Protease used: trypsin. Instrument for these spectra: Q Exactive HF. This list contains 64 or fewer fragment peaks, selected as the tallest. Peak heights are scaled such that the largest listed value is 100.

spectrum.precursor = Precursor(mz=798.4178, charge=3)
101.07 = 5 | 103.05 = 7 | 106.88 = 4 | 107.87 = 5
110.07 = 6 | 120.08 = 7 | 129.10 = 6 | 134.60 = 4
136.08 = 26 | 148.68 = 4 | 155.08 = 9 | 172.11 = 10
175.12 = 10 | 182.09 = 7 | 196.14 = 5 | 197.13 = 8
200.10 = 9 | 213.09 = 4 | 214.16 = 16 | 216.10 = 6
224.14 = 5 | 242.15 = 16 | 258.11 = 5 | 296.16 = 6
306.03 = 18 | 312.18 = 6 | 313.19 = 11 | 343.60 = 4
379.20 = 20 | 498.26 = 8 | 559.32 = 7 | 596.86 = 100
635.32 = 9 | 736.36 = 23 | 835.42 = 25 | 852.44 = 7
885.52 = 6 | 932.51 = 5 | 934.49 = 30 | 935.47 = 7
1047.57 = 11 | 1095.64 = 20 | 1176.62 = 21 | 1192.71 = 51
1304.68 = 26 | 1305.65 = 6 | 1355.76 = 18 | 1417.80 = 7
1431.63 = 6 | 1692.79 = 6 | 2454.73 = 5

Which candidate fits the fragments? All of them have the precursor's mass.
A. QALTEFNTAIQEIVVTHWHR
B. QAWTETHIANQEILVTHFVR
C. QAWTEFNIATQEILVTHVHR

QALTEFNTAIQEIVVTHWHR, option A. Matched b and y ions: 13 for A, 3 for B and 3 for C.

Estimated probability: 0.99
Matched peaks:
* 175.12 = y1
* 312.18 = y2
* 498.26 = y3
* 635.32 = y4
* 736.36 = y5
* 835.42 = y6
* 934.49 = y7
* 1047.57 = y8
* 1176.62 = y9
* 1304.68 = y10
* 852.44 = y14^2+
* 200.10 = b2
* 313.19 = b3
* 182.09 = b2-H2O
* 296.16 = b3-NH3
* 101.07 = a1
* 172.11 = a2
* 110.07 = immonium H
* 120.08 = immonium F